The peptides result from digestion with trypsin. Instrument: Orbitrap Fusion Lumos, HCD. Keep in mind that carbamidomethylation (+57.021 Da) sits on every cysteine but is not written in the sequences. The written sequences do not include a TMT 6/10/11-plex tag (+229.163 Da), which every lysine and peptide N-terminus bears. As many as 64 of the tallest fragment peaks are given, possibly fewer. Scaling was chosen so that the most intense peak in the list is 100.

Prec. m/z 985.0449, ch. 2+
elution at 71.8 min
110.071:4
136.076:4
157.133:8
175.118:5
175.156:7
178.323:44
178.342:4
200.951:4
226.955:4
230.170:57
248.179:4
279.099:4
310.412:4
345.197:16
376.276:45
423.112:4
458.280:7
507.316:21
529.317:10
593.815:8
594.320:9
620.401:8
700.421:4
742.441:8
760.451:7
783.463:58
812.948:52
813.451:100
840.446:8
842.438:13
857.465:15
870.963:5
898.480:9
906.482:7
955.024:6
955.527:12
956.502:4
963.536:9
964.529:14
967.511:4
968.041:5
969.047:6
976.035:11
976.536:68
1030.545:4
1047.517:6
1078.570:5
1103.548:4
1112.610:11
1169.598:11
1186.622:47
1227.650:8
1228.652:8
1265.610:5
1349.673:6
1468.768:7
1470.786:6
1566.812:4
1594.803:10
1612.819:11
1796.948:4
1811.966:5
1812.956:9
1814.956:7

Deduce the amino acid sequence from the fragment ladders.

The precursor m/z of 985.0449 at charge 2+ translates to a neutral mass of 1968.075 Da.

y-ion series, C-terminus onward, starting at 19.018 (water plus a proton):
y1 376.276: +357.258 = K(+229.16)
y2 507.316: +131.040 = M
y3 620.401: +113.085 = L/I
y4 783.463: +163.062 = Y
y5 898.480: +115.017 = D
y7 1112.610: +214.130 = a gap that fits L/I + T (order open)
y8 1227.650: +115.040 = D
Delta (MH+ - last y): 741.43 = a gap, left open

b ladder from the N-terminus, baseline proton = 1.007:
b1 345.197: +344.190 = D with the terminal +229.16
b2 458.280: +113.083 = L/I
b3 529.317: +71.037 = A
b5 742.441: +213.124 = a gap that fits G + R, or N + V (order open)
b6 857.465: +115.024 = D
b(n) 1186.622: +329.157 = a gap, left open
b(n) 1349.673: +163.051 = Y
From the last b ion up to MH+ less water: 601.40 = a gap, left open

These steps get as far as DLA<213.124>D<214.130>DYLMK, leaving the gaps open. Leu and Ile weigh the same, so both are written L.

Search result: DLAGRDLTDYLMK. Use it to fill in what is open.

- GR: calculated 213.123, observed 213.124
- LT: calculated 214.132, observed 214.130
Peptide mass: 1968.076 Da (calculated).

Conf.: very strong, 99%
Explained peaks:
ion	m/z
y1	376.276
y2	507.316
y3	620.401
y4	783.463
y5	898.480
y7	1112.610
y8	1227.650
y12++	812.948
b1	345.197
b2	458.280
b3	529.317
b5	742.441
b6	857.465
b9	1186.622
b9++	593.815
b10	1349.673
b6-NH3	840.446
b9-NH3	1169.598
p-H2O++	976.035
p-NH3++	976.536
internal-DY	279.099
imm Y	136.076
tag ion	230.170
b9++ 13C	594.320
y12++ 13C	813.451
y8 13C	1228.652